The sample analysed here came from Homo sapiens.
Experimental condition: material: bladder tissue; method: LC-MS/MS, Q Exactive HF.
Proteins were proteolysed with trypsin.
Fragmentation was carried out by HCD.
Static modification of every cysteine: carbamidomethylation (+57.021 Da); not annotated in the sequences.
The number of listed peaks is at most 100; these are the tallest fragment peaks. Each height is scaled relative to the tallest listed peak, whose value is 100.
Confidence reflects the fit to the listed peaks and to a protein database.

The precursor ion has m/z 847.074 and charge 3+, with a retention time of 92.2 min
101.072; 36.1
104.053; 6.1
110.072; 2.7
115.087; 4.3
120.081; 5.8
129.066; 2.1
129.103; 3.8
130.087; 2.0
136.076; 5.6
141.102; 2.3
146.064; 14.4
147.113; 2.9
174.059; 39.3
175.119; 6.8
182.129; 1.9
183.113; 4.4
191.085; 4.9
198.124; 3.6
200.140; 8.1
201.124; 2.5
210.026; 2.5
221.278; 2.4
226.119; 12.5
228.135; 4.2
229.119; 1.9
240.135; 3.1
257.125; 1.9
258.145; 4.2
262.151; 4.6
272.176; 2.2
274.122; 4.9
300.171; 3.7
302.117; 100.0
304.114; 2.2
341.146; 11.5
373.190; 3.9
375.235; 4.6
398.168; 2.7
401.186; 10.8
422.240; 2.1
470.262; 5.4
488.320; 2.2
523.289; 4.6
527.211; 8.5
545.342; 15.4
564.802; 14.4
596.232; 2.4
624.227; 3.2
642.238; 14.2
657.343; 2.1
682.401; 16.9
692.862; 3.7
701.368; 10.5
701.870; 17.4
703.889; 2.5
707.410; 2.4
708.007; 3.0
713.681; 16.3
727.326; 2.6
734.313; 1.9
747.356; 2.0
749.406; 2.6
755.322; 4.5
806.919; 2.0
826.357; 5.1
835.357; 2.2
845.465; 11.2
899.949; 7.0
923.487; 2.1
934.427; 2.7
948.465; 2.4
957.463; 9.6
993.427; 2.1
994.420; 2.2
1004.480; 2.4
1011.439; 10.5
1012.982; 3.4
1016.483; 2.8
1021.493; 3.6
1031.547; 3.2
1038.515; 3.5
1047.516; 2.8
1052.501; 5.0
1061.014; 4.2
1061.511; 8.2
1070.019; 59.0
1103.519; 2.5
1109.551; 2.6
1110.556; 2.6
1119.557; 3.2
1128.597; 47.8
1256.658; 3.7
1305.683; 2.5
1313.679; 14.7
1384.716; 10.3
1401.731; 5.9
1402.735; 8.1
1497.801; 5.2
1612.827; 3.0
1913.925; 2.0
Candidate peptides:
1. (ac)-MQVPQDGEDLAGQPWYHGLLSR (prob. 99%)
Modifications: acetylation on the N-terminus
Elemental formula: C112H167N31O35S
Calculated monoisotopic mass: 2538.1962 Da
Explained intensity: 77%
Cleavages seen: 20 of 21
Protein: SH2 domain-containing protein 3A (SH2D3A, Q9BRG2)
Position in protein: 1-22
Neutral mass: 2538.200 Da
Annotated peaks:
y1: 175.119
y2: 262.151
y3: 375.235
y4: 488.320
y5: 545.342
y6: 682.401
y7: 845.465
y8: 1031.547
y9: 1128.597
y9^2: 564.802
y10: 1256.658
y11: 1313.679
y11^2: 657.343
y12: 1384.716
y12^2: 692.862
y13: 1497.801
y13^2: 749.406
y14: 1612.827
y14^2: 806.919
y16^2: 899.949
y17: 1913.925
y17^2: 957.463
y18^2: 1021.493
y19^2: 1070.019
y19^3: 713.681
y20^2: 1119.557
b1: 174.059
b2: 302.117
b3: 401.186
y17-H2O^2: 948.465
y18-NH3^2: 1012.982
y19-H2O^2: 1061.014
y19-NH3^2: 1061.511
y20-H2O^2: 1110.556
a1: 146.064
a2: 274.122
a3: 373.190
int(AG): 129.066
int(LS-H2O): 183.113
int(PQ-CO): 198.124
int(QV-CO): 200.140
int(LS): 201.124
int(PQ): 226.119
int(QV): 228.135
int(DL): 229.119
int(AGQ): 257.125
int(PQD): 341.146
int(PQDG): 398.168
int(PQDGE): 527.211
int(PQDGED): 642.238
immonium Q: 101.072
immonium M: 104.053
immonium H: 110.072
immonium Y: 136.076